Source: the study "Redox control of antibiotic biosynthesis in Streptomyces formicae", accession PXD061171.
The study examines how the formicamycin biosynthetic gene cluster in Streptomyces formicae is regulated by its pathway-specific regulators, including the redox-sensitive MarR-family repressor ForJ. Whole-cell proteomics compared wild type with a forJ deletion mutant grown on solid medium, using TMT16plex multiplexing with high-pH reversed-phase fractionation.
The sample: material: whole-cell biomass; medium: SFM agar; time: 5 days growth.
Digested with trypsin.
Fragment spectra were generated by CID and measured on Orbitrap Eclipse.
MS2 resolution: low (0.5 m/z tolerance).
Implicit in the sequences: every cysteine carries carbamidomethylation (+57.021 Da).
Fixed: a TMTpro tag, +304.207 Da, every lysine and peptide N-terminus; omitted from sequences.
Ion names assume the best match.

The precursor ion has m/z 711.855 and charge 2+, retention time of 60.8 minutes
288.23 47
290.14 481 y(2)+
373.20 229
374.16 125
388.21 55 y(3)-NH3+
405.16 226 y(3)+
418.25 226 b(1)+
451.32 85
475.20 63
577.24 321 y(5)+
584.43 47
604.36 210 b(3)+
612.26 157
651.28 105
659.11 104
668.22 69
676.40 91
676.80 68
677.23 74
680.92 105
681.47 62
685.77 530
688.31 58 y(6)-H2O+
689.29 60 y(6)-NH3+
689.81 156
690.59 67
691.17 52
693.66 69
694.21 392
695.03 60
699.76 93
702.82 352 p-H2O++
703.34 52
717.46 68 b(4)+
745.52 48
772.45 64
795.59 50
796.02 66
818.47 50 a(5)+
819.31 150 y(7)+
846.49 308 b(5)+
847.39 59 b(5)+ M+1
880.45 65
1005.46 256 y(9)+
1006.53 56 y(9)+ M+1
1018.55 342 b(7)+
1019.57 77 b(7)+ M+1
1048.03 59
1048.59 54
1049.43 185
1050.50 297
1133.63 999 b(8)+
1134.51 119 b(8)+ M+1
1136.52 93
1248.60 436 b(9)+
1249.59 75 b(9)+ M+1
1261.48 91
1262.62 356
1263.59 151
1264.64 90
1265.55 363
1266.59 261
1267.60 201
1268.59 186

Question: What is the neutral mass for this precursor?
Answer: It is 1421.695 Da, since (m/z − 1.00728) × 2 gives that value.

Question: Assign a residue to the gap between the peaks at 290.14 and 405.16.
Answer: Taking the difference yields 115.02, in agreement with aspartate (D), residue mass 115.03.

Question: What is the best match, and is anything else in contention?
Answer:
* LGELEGDDDR (high, 99%)

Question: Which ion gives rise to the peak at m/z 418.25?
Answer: Ion b(1)+ is the peak at m/z 418.25: the first residue (L), charge 1+.

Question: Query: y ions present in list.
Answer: y2, y3, y5, y7 and y9.

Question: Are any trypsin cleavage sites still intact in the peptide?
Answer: There are none.

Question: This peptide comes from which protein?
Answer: DNA repair protein RecN (KY5_1680c, A0A291Q588), residues 344 to 353.